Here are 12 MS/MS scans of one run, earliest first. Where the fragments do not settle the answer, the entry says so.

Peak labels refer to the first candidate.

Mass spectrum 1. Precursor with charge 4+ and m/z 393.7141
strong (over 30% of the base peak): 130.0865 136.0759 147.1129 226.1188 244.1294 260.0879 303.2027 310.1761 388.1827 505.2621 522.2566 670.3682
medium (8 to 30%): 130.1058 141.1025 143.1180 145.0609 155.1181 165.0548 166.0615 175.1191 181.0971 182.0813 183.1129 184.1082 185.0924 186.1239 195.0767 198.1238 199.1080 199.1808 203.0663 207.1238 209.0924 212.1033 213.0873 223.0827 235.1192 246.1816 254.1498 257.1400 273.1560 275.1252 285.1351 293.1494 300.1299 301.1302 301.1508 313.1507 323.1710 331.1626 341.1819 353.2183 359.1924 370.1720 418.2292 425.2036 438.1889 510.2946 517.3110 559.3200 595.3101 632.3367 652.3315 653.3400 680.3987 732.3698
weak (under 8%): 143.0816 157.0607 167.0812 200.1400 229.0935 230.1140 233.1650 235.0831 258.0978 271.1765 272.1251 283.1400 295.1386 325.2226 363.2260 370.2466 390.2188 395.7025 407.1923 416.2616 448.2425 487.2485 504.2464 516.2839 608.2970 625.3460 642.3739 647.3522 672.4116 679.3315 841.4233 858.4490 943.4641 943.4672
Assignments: 147.11: y1+, 246.18: y2+, 303.20: y3+, 418.23: y4+, 505.26: y5+, 200.14: b2+, 271.18: b3+, 370.25: b4+, 670.37: b6+, 130.09: y1-NH3+, 487.25: y5-H2O+, 244.13: y5-H2O++, 183.11: b2-NH3+, 254.15: b3-NH3+, 353.22: b4-NH3+, 516.28: b5-NH3+, 653.34: b6-NH3+, 395.70: b7-NH3++, 642.37: a6+, 260.09: internal SDG, 272.13: internal DGV, 438.19: internal YHH, 136.08: Imm-Y
Assignment: KAAVYHHFISDGVK [98%]
Monoisotopic mass: 1570.8256 Da; Precursor mass error: +1.1 ppm; Share of listed intensity explained: 35%; Protein match: Complement C3 (C3, F7BTW7); Organism: Equus caballus; Precursor neutral mass: 1570.827 Da; Cleavage: one end was not made by the enzyme

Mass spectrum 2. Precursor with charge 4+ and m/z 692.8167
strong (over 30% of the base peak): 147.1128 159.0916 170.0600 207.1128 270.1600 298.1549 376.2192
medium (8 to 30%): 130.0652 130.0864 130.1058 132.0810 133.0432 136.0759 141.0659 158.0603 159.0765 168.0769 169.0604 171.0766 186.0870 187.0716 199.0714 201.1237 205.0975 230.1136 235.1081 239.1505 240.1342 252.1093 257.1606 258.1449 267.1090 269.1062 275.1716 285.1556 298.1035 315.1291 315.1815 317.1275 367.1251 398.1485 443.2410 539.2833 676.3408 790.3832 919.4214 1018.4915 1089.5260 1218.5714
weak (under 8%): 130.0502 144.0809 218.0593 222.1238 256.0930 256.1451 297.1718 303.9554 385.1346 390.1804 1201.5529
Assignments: 147.11: y1+, 275.17: y2+, 376.22: y3+, 539.28: y4+, 676.34: y5+, 790.38: y6+, 919.42: y7+, 1018.49: y8+, 1089.53: y9+, 1218.57: y10+, 130.09: y1-NH3+, 257.16: y2-H2O+, 258.14: y2-NH3+, 1201.55: y10-NH3+, 317.13: internal C(+57.02)GV, 133.04: Imm-C(cam), 136.08: Imm-Y, 159.09: Imm-W
Assignment: WQQGTTFTC(+57.02)GVM(+15.99)HEAVENHYTQK [75%]; WQQGTTFTC(+57.02)GVMH(+15.99)EAVENHYTQK [5%]; W(+15.99)QQGTTFTC(+57.02)GVMHEAVENHYTQK [5%]
Protein match: Immunoglobulin heavy constant mu (IGHM, A0A3Q2I9S7); Organism: Equus caballus; Precursor neutral mass: 2767.238 Da

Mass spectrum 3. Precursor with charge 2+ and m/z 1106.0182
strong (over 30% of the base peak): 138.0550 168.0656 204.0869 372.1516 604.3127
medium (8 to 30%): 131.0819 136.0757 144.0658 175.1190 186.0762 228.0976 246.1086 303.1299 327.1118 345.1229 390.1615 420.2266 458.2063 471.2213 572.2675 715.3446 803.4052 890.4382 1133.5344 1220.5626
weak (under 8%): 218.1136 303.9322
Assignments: 420.23: y3+, 604.31: y5+, 803.41: y7+, 890.44: y8+, 1133.53: y10+, 1220.56: y11+, 246.11: b2+, 303.13: b3+, 390.16: b4+, 715.34: y6-NH3+, 228.10: b2-H2O+, 372.15: b4-H2O+, 471.22: b5-H2O+, 572.27: b6-H2O+, 131.08: a1+, 218.11: a2+, 327.11: internal PSC(+57.02)-H2O, 345.12: internal PSC(+57.02), 458.21: internal PSC(+57.02)I
Assignment: (+57.02)-TSGSVTC(+57.02)LQSGWSAQPSC(+57.02)IK [40%]; other [60%]
Precursor neutral mass: 2210.022 Da

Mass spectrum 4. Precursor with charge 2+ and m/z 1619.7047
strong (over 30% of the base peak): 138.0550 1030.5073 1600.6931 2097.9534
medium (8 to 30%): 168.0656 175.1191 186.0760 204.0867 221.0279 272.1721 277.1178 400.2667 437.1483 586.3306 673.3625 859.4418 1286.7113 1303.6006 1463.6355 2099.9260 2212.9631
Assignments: 175.12: y1+, 272.17: y2+, 400.27: y3+, 586.33: y5+, 673.36: y6+, 859.44: y7+, 1030.51: y9+, 1303.60: y12+, 1463.64: y13+, 1600.69: y14+, 2097.95: y19+, 2212.96: y20+, 277.12: b2+, 437.15: b3+
Assignment: FEC(+57.02)SSGLMLDGPTEIHC(+57.02)SADGNWSGEKPR isolated at M+1 [99%]
Monoisotopic mass: 3236.3961 Da; Share of listed intensity explained: 71%; Protein match: Complement factor H (CFH, F7E3H8); Organism: Equus caballus; Precursor neutral mass: 3237.395 Da (M+1 peak)

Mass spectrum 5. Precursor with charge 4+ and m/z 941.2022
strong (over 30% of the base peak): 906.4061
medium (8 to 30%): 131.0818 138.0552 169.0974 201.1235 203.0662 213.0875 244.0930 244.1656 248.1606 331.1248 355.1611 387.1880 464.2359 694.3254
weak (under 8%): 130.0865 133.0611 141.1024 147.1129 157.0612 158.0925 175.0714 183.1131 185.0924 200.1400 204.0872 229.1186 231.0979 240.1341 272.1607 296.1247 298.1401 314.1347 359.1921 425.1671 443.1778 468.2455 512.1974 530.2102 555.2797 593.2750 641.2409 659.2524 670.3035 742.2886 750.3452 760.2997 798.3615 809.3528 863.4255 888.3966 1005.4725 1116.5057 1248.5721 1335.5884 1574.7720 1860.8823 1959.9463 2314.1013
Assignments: 147.11: y1+, 248.16: y2+, 464.24: y4+, 593.28: y5+, 694.33: y6+, 809.35: y7+, 906.41: y8+, 1005.47: y9+, 1335.59: y12+, 272.16: b2+, 387.19: b3+, 750.35: b6+, 863.43: b7+, 1860.88: b16+, 1959.95: b17+, 2314.10: b21+, 130.09: y1-NH3+, 888.40: y8-H2O+, 1116.51: y10-NH3+, 131.08: a1+, 244.17: a2+, 359.19: a3+, 141.10: internal PA-CO, 169.10: internal PA, 175.07: internal SD-CO, 183.11: internal LS-H2O, 185.09: internal DP-CO, 201.12: internal LS, 203.07: internal SD, 213.09: internal DP, 229.12: internal LD, 231.10: internal TE, 240.13: internal PAA, 244.09: internal DQ, 296.12: internal PDT-H2O, 314.13: internal PDT, 331.12: internal SDQ, 355.16: internal PAAD, 443.18: internal PDTE, 468.25: internal PAADL, 530.21: internal PDTES, 555.28: internal PAADLS, 659.25: internal PDTESE
Assignment: (+57.02)-TLDPEHLGQNGVQREEVPAADLSDQVPDTESETK [75%]; other [25%]
Precursor neutral mass: 3760.780 Da

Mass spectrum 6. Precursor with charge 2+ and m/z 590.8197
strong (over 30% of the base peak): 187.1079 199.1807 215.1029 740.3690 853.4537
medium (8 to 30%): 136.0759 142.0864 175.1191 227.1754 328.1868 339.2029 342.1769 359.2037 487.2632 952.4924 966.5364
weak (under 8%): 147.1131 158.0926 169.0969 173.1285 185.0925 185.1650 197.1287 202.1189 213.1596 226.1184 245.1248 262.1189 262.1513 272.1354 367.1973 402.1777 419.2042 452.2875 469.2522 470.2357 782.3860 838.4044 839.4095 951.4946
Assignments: 175.12: y1+, 262.15: y2+, 359.20: y3+, 487.26: y4+, 740.37: y7+, 853.45: y8+, 966.54: y9+, 215.10: b2+, 328.19: b3+, 158.09: y1-NH3+, 245.12: y2-NH3+, 342.18: y3-NH3+, 469.25: y4-H2O+, 470.24: y4-NH3+, 187.11: a2+, 185.09: internal PS, 185.17: internal VL-CO, 199.18: internal LL-CO, 213.16: internal VL, 226.12: internal QP, 227.18: internal LL, 367.20: internal LN(-17.03)GV
Assignment: DVLLN(-17.03)GVQPSR [70%]; other [30%]
Precursor neutral mass: 1179.625 Da

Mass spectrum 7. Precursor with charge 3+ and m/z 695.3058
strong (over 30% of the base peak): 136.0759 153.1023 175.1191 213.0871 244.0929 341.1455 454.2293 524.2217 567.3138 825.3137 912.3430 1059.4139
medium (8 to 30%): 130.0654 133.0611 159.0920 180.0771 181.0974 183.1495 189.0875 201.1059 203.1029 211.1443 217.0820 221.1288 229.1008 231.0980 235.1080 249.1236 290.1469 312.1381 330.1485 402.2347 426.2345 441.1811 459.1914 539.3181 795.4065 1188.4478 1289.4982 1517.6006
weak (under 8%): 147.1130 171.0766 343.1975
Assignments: 175.12: y1+, 290.15: y2+, 524.22: y4+, 825.31: y7+, 912.34: y8+, 1059.41: y9+, 1188.45: y10+, 1289.50: y11+, 1517.60: y13+, 211.14: b2+, 454.23: b4+, 567.31: b5+, 795.41: b7+, 183.15: a2+, 426.23: a4+, 539.32: a5+, 189.09: internal SE-CO, 201.11: internal PM-CO, 203.10: internal TE-CO, 213.09: internal PD, 217.08: internal SE, 229.10: internal PM, 231.10: internal TE, 235.11: internal FS, 244.09: internal DQ, 312.14: internal PMT-H2O, 330.15: internal PMT, 341.15: internal PDQ, 459.19: internal PMTE
Assignment: LPDQLPMTEFSEGDN(-17.03)HDR [70%]; other [30%]
Precursor neutral mass: 2082.896 Da

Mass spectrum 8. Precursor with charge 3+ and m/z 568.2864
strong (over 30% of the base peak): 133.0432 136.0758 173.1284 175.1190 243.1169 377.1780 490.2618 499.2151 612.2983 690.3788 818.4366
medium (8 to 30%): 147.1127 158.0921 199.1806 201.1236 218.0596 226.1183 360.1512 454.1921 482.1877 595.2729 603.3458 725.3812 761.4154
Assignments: 175.12: y1+, 377.18: y3+, 490.26: y4+, 603.35: y5+, 690.38: y6+, 761.42: y7+, 818.44: y8+, 499.22: b4+, 612.30: b5+, 725.38: b6+, 158.09: y1-NH3+, 360.15: y3-NH3+, 482.19: b4-NH3+, 595.27: b5-NH3+, 173.13: internal SL-CO, 201.12: internal SL, 218.06: internal C(+57.02)G, 226.12: internal PQ, 133.04: Imm-C(cam)
Assignment: (+57.02)-SPQELLC(+57.02)GASLISDR [70%]; other [30%]
Precursor neutral mass: 1701.837 Da

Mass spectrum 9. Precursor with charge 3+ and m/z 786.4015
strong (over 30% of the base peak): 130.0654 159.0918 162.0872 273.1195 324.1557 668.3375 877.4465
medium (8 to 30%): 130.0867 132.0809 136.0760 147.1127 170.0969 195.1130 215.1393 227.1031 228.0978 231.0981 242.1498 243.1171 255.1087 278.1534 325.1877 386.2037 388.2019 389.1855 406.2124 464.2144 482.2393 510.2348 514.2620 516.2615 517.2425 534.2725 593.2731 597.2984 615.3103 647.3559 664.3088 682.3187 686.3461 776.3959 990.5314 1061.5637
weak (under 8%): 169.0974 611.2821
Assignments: 147.11: y1+, 278.15: y2+, 406.21: y3+, 534.27: y4+, 647.36: y5+, 776.40: y6+, 877.45: y7+, 990.53: y8+, 1061.56: y9+, 273.12: b2+, 386.20: b3+, 514.26: b4+, 615.31: b5+, 686.35: b6+, 130.09: y1-NH3+, 388.20: y3-H2O+, 389.19: y3-NH3+, 516.26: y4-H2O+, 517.24: y4-NH3+, 255.11: b2-H2O+, 597.30: b5-H2O+, 668.34: b6-H2O+, 169.10: internal AP, 195.11: internal PP, 215.14: internal LT, 227.10: internal PE, 231.10: internal TE, 242.15: internal QL, 324.16: internal PPE, 510.23: internal PPEW, 611.28: internal PPEWT, 682.32: internal PPEWTA, 159.09: Imm-W
Assignment: (+57.02)-SQLQTAPPEWTALTEIQQMK [75%]; other [25%]
Precursor neutral mass: 2356.183 Da

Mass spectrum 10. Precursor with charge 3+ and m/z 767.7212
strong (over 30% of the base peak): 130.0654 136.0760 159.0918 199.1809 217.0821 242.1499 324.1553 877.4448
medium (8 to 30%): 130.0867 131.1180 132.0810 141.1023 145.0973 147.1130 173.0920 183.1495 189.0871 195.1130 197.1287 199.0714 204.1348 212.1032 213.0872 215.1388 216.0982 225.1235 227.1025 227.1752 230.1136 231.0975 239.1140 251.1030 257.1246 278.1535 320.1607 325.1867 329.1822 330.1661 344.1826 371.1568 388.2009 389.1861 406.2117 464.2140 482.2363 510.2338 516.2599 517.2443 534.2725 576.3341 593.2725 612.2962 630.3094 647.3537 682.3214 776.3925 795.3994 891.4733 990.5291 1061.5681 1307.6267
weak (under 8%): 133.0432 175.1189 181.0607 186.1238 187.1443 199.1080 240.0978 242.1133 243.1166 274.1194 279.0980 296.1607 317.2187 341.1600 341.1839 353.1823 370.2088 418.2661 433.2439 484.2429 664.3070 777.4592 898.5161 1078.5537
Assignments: 147.11: y1+, 278.15: y2+, 406.21: y3+, 534.27: y4+, 647.35: y5+, 776.39: y6+, 877.44: y7+, 990.53: y8+, 1061.57: y9+, 217.08: b2+, 330.17: b3+, 630.31: b6+, 130.09: y1-NH3+, 388.20: y3-H2O+, 389.19: y3-NH3+, 516.26: y4-H2O+, 517.24: y4-NH3+, 199.07: b2-H2O+, 612.30: b6-H2O+, 189.09: a2+, 324.16: internal PPE, 344.18: internal LTE, 370.21: internal IQQ, 510.23: internal PPEW, 682.32: internal PPEWTA, 159.09: Imm-W
Assignment: SQ(+0.98)LQTAPPEWTALTEIQQMK [75%]; SQLQ(+0.98)TAPPEWTALTEIQQMK [20%]
Precursor neutral mass: 2300.142 Da

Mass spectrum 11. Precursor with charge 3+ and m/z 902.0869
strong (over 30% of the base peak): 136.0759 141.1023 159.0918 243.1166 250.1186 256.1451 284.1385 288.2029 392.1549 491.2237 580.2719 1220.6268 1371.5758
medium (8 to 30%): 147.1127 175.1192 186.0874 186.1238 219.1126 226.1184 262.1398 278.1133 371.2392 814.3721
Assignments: 147.11: y1+, 262.14: y2+, 580.27: y6+, 814.37: y8+, 1371.58: y13+, 278.11: b2+, 392.15: b3+, 491.22: b4+, 250.12: a2+, 186.09: internal GQ, 136.08: Imm-Y
Assignment: (+57.02)-GYNVETDASIILGQEQDSFGGGFDK [40%]; other [60%]
Precursor neutral mass: 2703.239 Da

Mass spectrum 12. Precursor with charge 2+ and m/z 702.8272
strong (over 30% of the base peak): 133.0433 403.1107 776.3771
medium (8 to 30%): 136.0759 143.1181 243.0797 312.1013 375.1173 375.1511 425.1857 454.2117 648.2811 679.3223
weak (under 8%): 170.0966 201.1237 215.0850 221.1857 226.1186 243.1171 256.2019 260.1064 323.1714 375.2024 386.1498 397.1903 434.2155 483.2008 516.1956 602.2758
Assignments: 454.21: y3+, 679.32: y5+, 776.38: y6+, 243.08: b2+, 403.11: b3+, 516.20: b4+, 215.09: a2+, 375.12: a3+, 226.12: internal PQ, 260.11: internal VC(+57.02), 323.17: internal PPQ, 386.15: internal PQC(+57.02), 483.20: internal PPQC(+57.02), 133.04: Imm-C(cam)
Assignment: C(+39.99)VC(+57.02)LLPPQC(+57.02)FK [75%]; other [25%]
Precursor neutral mass: 1403.640 Da

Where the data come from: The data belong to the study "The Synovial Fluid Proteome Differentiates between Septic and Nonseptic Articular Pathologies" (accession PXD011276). The specimen is from Equus caballus. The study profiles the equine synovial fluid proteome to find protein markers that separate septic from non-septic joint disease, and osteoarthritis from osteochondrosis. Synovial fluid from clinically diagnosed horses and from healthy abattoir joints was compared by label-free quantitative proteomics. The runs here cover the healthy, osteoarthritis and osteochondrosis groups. Synovial fluid treated with hyaluronidase, low-abundance proteins enriched with ProteoMiner beads, on-bead trypsin digestion with RapiGest; nano-LC C18 2 h gradient, Q Exactive HF positive DDA top12 HCD; Progenesis QI label-free quantification. The sample: material: synovial fluid; health: healthy; collection: post mortem, abattoir; extract: ProteoMiner low-abundance protein enrichment, on-bead tryptic digest. Proteins were digested with trypsin.